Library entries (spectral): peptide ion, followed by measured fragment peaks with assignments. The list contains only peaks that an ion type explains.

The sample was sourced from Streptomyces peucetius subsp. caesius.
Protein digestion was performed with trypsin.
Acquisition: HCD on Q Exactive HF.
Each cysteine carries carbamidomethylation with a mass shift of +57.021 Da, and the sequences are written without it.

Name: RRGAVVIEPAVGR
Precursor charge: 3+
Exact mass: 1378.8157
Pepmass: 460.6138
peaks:
102.055 136 immonium E
158.093 196 y1-NH3
175.119 625 y1
250.154 162 y5++
270.672 135 b5++
320.207 259 b6++
376.749 155 b7++
402.246 170 y4
441.271 454 b4
499.299 1000 y5
523.310 134 b5-NH3
525.316 170 b10++
622.381 207 b6-NH3
628.346 136 y6
741.420 154 y7
P(correct): 99%

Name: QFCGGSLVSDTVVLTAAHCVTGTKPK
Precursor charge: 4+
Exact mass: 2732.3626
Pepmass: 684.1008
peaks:
213.159 173 int(LV)
226.155 274 y2-H2O
244.166 1000 y2
286.105 374 int(SDT-H2O)
304.115 259 int(SDT)
419.141 240 b3-NH3
514.270 167 y9++
585.307 226 y11++
619.235 197 b6-H2O
631.378 263 y6
635.832 445 y12++
637.237 185 b6
692.370 414 y13++
732.314 411 b7-H2O
741.910 666 y14++
742.412 702 y14++ isotope
750.325 457 b7
791.446 193 y15++
831.378 194 b8-H2O
832.379 204 b8-NH3
849.390 209 b8
890.474 351 y8
934.482 150 y18-NH3++
942.998 201 y18++
943.495 253 y18++ isotope
1027.526 304 y9
1098.568 200 y10
1270.661 265 y12
P(correct): 99%